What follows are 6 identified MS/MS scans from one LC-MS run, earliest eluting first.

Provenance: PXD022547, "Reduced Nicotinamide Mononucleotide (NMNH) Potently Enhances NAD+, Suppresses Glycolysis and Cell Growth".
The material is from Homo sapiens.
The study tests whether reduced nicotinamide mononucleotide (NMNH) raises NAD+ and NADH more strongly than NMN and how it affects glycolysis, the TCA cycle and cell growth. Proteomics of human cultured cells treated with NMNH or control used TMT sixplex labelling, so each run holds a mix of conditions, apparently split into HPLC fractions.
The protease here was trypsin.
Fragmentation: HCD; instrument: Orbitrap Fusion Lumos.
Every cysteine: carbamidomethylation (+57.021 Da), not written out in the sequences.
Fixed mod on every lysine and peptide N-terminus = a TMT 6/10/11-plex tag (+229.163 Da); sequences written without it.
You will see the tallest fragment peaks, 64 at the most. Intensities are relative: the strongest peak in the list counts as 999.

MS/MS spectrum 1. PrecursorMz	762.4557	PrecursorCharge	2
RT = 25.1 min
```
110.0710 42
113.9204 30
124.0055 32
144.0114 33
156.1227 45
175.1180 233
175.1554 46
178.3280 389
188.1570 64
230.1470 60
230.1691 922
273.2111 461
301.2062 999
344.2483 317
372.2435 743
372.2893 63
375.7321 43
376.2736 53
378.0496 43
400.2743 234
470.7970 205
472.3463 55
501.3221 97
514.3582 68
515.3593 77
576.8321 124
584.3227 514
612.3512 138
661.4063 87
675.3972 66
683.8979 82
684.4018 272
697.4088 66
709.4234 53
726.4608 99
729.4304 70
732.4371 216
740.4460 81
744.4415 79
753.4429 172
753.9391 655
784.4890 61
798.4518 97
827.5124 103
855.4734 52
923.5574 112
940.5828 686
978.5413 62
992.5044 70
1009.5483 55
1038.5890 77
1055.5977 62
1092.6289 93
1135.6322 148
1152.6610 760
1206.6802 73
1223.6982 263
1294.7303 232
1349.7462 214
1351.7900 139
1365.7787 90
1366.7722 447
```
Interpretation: AAPDITGHKR
Est. probability: 0.99
Other contenders: n/a
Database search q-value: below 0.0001; Source protein: Neuroplastin (NPTN, Q9Y639); Stretches of unproven order: H8-K9
Explained peaks:
* 110.07 = immonium H
* 175.12 = y(1)
* 230.17 = intact tag
* 273.21 = a(1)
* 301.21 = b(1)
* 344.25 = a(2)
* 372.24 = b(2)
* 470.80 = y(6) 2+
* 576.83 = y(8) 2+
* 584.32 = b(4)
* 612.35 = y(9) 2+
* 675.40 = b(9) 2+
* 697.41 = b(5)
* 709.42 = y(4)-NH3
* 726.46 = y(4)
* 753.44 = parent-H2O 2+
* 753.94 = parent-NH3 2+
* 798.45 = b(6)
* 827.51 = y(5)
* 855.47 = b(7)
* 923.56 = y(6)-NH3
* 940.58 = y(6)
* 1038.59 = y(7)-NH3
* 1055.60 = y(7)
* 1135.63 = y(8)-NH3
* 1152.66 = y(8)
* 1206.68 = y(9)-NH3
* 1223.70 = y(9)

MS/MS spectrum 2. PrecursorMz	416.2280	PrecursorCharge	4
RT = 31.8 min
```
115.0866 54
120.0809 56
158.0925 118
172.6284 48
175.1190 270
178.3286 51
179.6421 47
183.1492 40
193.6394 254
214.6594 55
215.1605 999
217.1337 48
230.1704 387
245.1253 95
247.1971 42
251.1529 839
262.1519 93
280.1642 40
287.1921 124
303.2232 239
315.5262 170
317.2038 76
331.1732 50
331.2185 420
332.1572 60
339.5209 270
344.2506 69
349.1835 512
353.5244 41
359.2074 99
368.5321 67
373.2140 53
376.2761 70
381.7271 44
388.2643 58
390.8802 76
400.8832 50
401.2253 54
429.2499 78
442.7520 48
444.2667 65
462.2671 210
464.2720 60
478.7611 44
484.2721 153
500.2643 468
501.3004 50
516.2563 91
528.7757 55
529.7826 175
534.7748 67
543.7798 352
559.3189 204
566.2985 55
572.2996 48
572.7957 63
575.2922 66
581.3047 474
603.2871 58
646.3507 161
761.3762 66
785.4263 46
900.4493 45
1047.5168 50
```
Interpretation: RDPFRDSPLSSR
Est. probability: 0.99
Other contenders: n/a
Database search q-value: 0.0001; Source protein: Heat shock protein beta-8 (HSPB8, Q9UJY1); Stretches of unproven order: P3-F4
Explained peaks:
* 120.08 = immonium F
* 158.09 = y(1)-NH3
* 175.12 = y(1)
* 193.64 = b(1) 2+
* 230.17 = intact tag
* 245.13 = y(2)-NH3
* 251.15 = b(2) 2+
* 262.15 = y(2)
* 280.16 = y(5) 2+
* 331.17 = y(3)-H2O
* 332.16 = y(3)-NH3
* 339.52 = b(6) 3+
* 349.18 = y(3)
* 368.53 = b(7) 3+
* 373.21 = b(4) 2+
* 400.88 = b(8) 3+
* 442.75 = b(5)-NH3 2+
* 462.27 = y(4)
* 484.27 = b(2)-NH3
* 500.26 = b(6)-NH3 2+
* 501.30 = b(2)
* 516.26 = internal-DPFR
* 543.78 = b(7)-NH3 2+
* 559.32 = y(5)
* 572.30 = y(10)-H2O 2+
* 572.80 = y(10)-NH3 2+
* 581.30 = y(10) 2+
* 603.29 = internal-PFRDS
* 646.35 = y(6)
* 761.38 = y(7)
* 900.45 = y(8)-NH3
* 1047.52 = y(9)-NH3

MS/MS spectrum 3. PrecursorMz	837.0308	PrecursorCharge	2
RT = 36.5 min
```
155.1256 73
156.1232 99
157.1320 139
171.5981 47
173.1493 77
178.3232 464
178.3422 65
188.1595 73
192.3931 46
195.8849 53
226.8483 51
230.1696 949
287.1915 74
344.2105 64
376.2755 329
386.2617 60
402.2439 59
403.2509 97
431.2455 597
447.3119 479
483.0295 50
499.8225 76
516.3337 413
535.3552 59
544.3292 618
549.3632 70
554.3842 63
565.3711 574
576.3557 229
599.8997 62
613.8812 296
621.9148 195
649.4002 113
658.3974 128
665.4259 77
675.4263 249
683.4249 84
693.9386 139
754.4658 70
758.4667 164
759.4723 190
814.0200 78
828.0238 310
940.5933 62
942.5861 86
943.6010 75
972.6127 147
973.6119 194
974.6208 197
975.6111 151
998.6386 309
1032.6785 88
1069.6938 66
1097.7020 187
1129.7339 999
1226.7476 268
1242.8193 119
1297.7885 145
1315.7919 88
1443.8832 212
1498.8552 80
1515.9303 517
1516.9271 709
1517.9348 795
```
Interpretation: GGSLPKVEAK
Est. probability: 0.99
Other contenders: n/a
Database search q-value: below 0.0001; Source protein: Nucleophosmin (NPM1, P06748); Stretches of unproven order: none
Explained peaks:
* 230.17 = intact tag
* 287.19 = b(1)
* 344.21 = b(2)
* 376.28 = y(1)
* 403.25 = a(3)
* 431.25 = b(3)
* 447.31 = y(2)
* 499.82 = b(6) 2+
* 516.33 = a(4)
* 544.33 = b(4)
* 549.36 = b(7) 2+
* 554.38 = internal-PKV
* 565.37 = y(6) 2+
* 576.36 = y(3)
* 613.88 = b(8) 2+
* 621.91 = y(7) 2+
* 649.40 = b(9) 2+
* 658.40 = y(4)-NH3
* 665.43 = y(8) 2+
* 675.43 = y(4)
* 683.42 = internal-PKVE
* 693.94 = y(9) 2+
* 754.47 = internal-PKVEA
* 828.02 = parent-H2O 2+
* 998.64 = b(6)
* 1032.68 = y(5)
* 1097.70 = b(7)
* 1129.73 = y(6)
* 1226.75 = b(8)
* 1242.82 = y(7)
* 1297.79 = b(9)

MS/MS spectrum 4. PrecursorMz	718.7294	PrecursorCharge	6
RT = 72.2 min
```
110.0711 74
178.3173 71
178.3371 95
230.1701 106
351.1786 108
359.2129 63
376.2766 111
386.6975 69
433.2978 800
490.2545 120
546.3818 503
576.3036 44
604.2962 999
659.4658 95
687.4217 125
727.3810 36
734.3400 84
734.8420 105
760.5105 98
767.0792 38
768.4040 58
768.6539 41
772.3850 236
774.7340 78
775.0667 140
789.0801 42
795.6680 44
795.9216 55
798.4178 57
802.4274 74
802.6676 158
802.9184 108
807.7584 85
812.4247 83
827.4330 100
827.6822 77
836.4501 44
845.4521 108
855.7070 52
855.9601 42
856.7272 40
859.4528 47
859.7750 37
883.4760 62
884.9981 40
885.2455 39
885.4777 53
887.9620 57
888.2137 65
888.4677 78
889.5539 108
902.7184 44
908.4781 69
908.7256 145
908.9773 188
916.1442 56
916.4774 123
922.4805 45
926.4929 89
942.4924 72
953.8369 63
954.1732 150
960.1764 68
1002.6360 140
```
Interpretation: EMNPALGIDCLHKGTNDMKQQHVIETLIGK
Est. probability: 0.90
Other contenders: n/a
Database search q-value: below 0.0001; Source protein: T-complex protein 1 subunit epsilon (CCT5, P48643); Stretches of unproven order: P4-A5, I8-V23
Explained peaks:
* 110.07 = immonium H
* 230.17 = intact tag
* 359.21 = b(1)
* 376.28 = y(1)
* 433.30 = y(2)
* 490.25 = b(2)
* 546.38 = y(3)
* 576.30 = a(3)
* 604.30 = b(3)
* 659.47 = y(4)
* 760.51 = y(5)
* 772.39 = b(5)
* 885.48 = b(6)
* 889.55 = y(6)
* 942.49 = b(7)
* 1002.64 = y(7)

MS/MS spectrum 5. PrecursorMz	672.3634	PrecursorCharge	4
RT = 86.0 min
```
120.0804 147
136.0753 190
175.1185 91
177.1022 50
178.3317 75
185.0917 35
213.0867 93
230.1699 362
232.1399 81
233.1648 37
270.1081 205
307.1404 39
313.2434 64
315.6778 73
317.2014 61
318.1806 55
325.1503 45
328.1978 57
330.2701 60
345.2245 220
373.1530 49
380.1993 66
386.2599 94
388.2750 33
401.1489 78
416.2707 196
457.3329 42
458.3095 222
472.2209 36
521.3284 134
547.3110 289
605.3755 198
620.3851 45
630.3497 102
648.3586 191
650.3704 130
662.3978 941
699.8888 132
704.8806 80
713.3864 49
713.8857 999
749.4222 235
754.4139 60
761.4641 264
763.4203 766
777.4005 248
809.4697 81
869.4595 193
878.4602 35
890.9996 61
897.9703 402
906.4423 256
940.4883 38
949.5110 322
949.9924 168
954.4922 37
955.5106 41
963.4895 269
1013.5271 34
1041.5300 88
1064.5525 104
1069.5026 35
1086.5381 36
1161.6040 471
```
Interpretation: SVMTEEYKVPDGMVGFIIGR
Est. probability: 0.99
Other contenders: n/a
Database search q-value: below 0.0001; Source protein: Far upstream element-binding protein 1 (FUBP1, Q96AE4); Stretches of unproven order: none
Explained peaks:
* 120.08 = immonium F
* 136.08 = immonium Y
* 175.12 = y(1)
* 185.09 = internal-PD-CO
* 213.09 = internal-PD
* 230.17 = intact tag
* 232.14 = y(2)
* 270.11 = internal-PDG
* 317.20 = b(1)
* 318.18 = internal-GFI
* 328.20 = y(3)-NH3
* 345.22 = y(3)
* 388.28 = a(2)
* 401.15 = internal-PDGM
* 416.27 = b(2)
* 457.33 = internal-KV
* 458.31 = y(4)
* 521.33 = internal-YK
* 547.31 = b(3)
* 605.38 = y(5)
* 630.35 = b(4)-H2O
* 648.36 = b(4)
* 650.37 = internal-EYK
* 662.40 = y(6)
* 704.88 = b(8)-H2O 2+
* 713.89 = b(8) 2+
* 754.41 = b(9)-H2O 2+
* 761.46 = y(7)
* 763.42 = b(9) 2+
* 777.40 = b(5)
* 809.47 = y(13) 2+
* 869.46 = b(11) 2+
* 891.00 = y(14) 2+
* 897.97 = b(12) 2+
* 906.44 = b(6)
* 954.49 = b(13)-H2O 2+
* 963.49 = b(13) 2+
* 1041.53 = b(15) 2+
* 1064.55 = y(10)
* 1069.50 = b(7)
* 1161.60 = y(11)

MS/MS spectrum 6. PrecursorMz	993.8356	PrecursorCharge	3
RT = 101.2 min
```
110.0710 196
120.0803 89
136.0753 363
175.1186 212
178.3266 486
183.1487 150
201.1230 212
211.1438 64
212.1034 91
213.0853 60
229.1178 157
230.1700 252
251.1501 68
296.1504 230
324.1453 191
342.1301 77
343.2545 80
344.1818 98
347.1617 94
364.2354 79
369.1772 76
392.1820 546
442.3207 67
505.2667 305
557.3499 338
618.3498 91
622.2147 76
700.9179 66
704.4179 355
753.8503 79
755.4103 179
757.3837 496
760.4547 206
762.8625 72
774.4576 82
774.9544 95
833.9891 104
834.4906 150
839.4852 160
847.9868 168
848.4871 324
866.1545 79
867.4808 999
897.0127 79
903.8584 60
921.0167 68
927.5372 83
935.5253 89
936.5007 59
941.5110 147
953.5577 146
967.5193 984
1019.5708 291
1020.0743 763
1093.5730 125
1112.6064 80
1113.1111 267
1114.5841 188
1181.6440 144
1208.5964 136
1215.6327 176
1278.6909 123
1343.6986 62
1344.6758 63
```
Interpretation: IVDFYPEDNNSLQTFPIPAAEVDR
Est. probability: 0.99
Other contenders: n/a
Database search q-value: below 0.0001; Source protein: Nuclear receptor 2C2-associated protein (NR2C2AP, Q86WQ0); Stretches of unproven order: P6-E7, N9-L12, P16-I17, P18-D23
Explained peaks:
* 120.08 = immonium F
* 136.08 = immonium Y
* 175.12 = y(1)
* 230.17 = intact tag
* 342.13 = internal-PED
* 343.25 = b(1)
* 369.18 = internal-PAAE
* 442.32 = b(2)
* 557.35 = b(3)
* 704.42 = b(4)
* 757.38 = y(7)
* 839.49 = a(5)
* 867.48 = b(5)
* 967.52 = y(9)
* 1093.57 = b(7)
* 1114.58 = y(10)
* 1208.60 = b(8)
* 1215.63 = y(11)
* 1343.70 = y(12)